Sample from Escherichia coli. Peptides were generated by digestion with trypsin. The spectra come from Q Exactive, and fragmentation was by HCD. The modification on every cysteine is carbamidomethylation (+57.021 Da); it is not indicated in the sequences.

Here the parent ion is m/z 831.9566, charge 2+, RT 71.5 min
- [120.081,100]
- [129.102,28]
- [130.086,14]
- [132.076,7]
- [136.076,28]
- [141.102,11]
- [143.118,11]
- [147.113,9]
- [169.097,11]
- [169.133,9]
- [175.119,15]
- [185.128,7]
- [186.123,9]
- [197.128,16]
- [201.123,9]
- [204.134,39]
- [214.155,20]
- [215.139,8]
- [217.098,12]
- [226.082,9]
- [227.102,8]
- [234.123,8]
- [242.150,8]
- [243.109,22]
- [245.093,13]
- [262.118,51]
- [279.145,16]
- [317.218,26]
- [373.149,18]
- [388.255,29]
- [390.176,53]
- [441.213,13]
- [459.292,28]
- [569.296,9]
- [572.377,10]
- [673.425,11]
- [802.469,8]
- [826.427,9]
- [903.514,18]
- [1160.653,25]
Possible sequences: no peptide assigned
Precursor neutral mass: 1661.899 Da